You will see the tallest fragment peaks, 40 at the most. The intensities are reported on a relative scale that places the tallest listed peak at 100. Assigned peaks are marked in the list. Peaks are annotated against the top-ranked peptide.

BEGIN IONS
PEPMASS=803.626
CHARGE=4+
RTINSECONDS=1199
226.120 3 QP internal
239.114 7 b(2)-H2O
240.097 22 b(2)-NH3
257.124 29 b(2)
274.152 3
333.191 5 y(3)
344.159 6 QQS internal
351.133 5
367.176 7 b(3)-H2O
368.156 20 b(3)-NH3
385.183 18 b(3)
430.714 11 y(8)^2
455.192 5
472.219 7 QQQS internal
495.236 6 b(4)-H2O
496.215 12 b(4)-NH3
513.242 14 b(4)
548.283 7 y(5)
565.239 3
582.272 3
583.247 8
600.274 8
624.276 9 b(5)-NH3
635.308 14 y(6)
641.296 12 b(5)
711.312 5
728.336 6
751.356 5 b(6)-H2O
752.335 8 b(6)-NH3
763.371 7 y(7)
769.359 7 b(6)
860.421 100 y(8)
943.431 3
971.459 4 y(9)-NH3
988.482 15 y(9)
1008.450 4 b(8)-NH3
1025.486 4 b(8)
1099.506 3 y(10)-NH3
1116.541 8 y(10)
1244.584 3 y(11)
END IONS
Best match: QQQQQQQQQQSQQQSQQQQPQSSQGTR
Probability: 99%
Other contenders: none in contention
Calculated monoisotopic mass: 3210.4747 Da; Bond coverage: 14 of 26; Protein match: Protein kinase C binding protein 1 (Zmynd8, Q80Y82); Position in protein: 870-896

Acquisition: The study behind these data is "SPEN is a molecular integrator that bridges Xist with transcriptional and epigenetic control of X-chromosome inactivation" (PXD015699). Sample source (organism): Mus musculus. Conditions of this sample: material: nuclear extract; extract: GFP-trap immunoprecipitate. Proteolysis: trypsin. Fragmentation: HCD; instrument: Q Exactive HF-X.